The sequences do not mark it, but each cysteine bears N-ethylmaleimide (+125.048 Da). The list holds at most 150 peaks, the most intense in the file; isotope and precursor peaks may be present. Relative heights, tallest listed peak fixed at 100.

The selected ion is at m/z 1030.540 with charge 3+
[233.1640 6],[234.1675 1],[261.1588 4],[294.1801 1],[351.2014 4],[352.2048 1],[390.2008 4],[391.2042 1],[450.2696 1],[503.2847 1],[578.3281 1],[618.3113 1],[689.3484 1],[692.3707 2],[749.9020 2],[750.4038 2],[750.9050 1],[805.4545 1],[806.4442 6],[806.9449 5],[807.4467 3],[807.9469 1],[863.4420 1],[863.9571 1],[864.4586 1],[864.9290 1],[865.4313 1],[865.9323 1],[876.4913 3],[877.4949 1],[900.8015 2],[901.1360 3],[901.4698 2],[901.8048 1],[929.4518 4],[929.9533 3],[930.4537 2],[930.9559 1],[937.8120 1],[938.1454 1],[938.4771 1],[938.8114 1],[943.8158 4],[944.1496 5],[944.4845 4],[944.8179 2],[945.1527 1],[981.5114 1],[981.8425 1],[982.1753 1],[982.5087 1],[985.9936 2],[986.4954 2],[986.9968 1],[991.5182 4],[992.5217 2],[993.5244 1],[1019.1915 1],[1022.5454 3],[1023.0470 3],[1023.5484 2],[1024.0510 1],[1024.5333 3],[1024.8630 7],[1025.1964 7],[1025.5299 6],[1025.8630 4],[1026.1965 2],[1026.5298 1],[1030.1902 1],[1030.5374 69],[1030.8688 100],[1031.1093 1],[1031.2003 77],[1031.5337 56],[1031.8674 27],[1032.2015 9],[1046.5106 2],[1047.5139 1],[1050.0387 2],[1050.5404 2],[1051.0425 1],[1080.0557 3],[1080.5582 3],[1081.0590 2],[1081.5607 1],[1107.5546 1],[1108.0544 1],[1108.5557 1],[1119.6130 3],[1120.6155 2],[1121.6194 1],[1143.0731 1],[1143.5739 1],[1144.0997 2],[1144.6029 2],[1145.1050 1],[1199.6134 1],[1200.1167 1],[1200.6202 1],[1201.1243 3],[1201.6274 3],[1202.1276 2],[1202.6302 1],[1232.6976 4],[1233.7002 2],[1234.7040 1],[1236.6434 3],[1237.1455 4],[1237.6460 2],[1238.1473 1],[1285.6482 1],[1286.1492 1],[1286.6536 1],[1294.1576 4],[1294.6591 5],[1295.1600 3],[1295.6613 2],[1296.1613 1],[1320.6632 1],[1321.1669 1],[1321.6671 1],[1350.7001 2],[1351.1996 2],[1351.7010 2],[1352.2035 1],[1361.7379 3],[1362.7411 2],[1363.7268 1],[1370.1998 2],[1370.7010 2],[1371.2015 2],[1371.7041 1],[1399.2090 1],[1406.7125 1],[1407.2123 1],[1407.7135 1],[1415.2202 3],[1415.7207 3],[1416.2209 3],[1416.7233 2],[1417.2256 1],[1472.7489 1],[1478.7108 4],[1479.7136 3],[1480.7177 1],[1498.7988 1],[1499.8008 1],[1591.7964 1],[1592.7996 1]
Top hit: FIELDANKDGFIDLHELKDALNQVGFK
Probability: 99%
Alternative assignments: none found
Elemental formula: C141H217N35O43
Bonds covered: 23 of 26
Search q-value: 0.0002
Protein match: Fimbrin (Fim, O61604)
Residues: 23-49
Protein's organism: Drosophila melanogaster
Measured neutral mass: 3088.598 Da
Annotated peaks: a2+ (233.1640), a2+ isotope (234.1675), b2+ (261.1588), y2+ (294.1801), y3+ (351.2014), y3+ isotope (352.2048), b3+ (390.2008), b3+ isotope (391.2042), y4+ (450.2696), b4+ (503.2847), y5+ (578.3281), b5+ (618.3113), b6+ (689.3484), y6+ (692.3707), y13++ (749.9020), y13++ isotope (750.4038), y13++ 2nd isotope (750.9050), y7+ (805.4545), y14++ (806.4442), y14++ isotope (806.9449), y14++ 2nd isotope (807.4467), y14++ 3rd isotope (807.9469), y15++ (863.9571), y15++ isotope (864.4586), b15++ (864.9290), b15++ isotope (865.4313), b15++ 2nd isotope (865.9323), y8+ (876.4913), y8+ isotope (877.4949), y24+++ (900.8015), y24+++ isotope (901.1360), y24+++ 2nd isotope (901.4698), y24+++ 3rd isotope (901.8048), b16++ (929.4518), b16++ isotope (929.9533), b16++ 2nd isotope (930.4537), b16++ 3rd isotope (930.9559), y25+++ (943.8158), y25+++ isotope (944.1496), y25+++ 2nd isotope (944.4845), y25+++ 3rd isotope (944.8179), y26+++ (981.5114), y26+++ isotope (981.8425), y26+++ 2nd isotope (982.1753), y26+++ 3rd isotope (982.5087), b17++ (985.9936), b17++ isotope (986.4954), b17++ 2nd isotope (986.9968), y9+ (991.5182), y9+ isotope (992.5217), y9+ 2nd isotope (993.5244), y18++ (1022.5454), y18++ isotope (1023.0470), y18++ 2nd isotope (1023.5484), y18++ 3rd isotope (1024.0510), precursor-H2O+++ (1024.5333), precursor-NH3+++ (1024.8630), precursor-NH3+++ isotope (1025.1964), precursor-NH3+++ 2nd isotope (1025.5299), precursor-NH3+++ 3rd isotope (1025.8630), precursor+++ (1030.5374), precursor+++ isotope (1030.8688), precursor+++ 2nd isotope (1031.2003), precursor+++ 3rd isotope (1031.5337), b9+ (1046.5106), b9+ isotope (1047.5139), b18++ (1050.0387), b18++ isotope (1050.5404), b18++ 2nd isotope (1051.0425), y19++ (1080.0557), y19++ isotope (1080.5582), y19++ 2nd isotope (1081.0590), y19++ 3rd isotope (1081.5607), b19++ (1107.5546), b19++ isotope (1108.0544), b19++ 2nd isotope (1108.5557), y10+ (1119.6130), y10+ isotope (1120.6155), y10+ 2nd isotope (1121.6194), b20++ (1143.0731), b20++ isotope (1143.5739), y20++ (1144.0997), y20++ isotope (1144.6029), y20++ 2nd isotope (1145.1050), b21++ (1199.6134), b21++ isotope (1200.1167), b21++ 2nd isotope (1200.6202), y21++ (1201.1243), y21++ isotope (1201.6274), y21++ 2nd isotope (1202.1276), y21++ 3rd isotope (1202.6302), y11+ (1232.6976), y11+ isotope (1233.7002), y11+ 2nd isotope (1234.7040), y22++ (1236.6434), y22++ isotope (1237.1455), y22++ 2nd isotope (1237.6460), y22++ 3rd isotope (1238.1473), y23-NH3++ (1285.6482), y23-NH3++ isotope (1286.1492), y23-NH3++ 2nd isotope (1286.6536), y23++ (1294.1576), y23++ isotope (1294.6591), y23++ 2nd isotope (1295.1600), y23++ 3rd isotope (1295.6613), b23++ (1320.6632), b23++ isotope (1321.1669), b23++ 2nd isotope (1321.6671), y24++ (1350.7001), y24++ isotope (1351.1996), y24++ 2nd isotope (1351.7010), y24++ 3rd isotope (1352.2035), y12+ (1361.7379), y12+ isotope (1362.7411), b24++ (1370.1998), b24++ isotope (1370.7010), b24++ 2nd isotope (1371.2015), b24++ 3rd isotope (1371.7041), y25-NH3++ (1406.7125), y25-NH3++ isotope (1407.2123), y25-NH3++ 2nd isotope (1407.7135), y25++ (1415.2202), y25++ isotope (1415.7207), y25++ 2nd isotope (1416.2209), y25++ 3rd isotope (1416.7233), b13+ (1478.7108), b13+ isotope (1479.7136), b13+ 2nd isotope (1480.7177), y13+ (1498.7988), y13+ isotope (1499.8008), b14+ (1591.7964), b14+ isotope (1592.7996)

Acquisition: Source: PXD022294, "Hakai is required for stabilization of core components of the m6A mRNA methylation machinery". The specimen is from Drosophila melanogaster. Recorded for this sample: strain: S2R+; material: cells; silac mix: Hakai knockdown (heavy) vs lacZ control knockdown (light), forward. Peptides were produced with trypsin as the protease. The instrument in this experiment was Q Exactive Plus; ions were fragmented by HCD.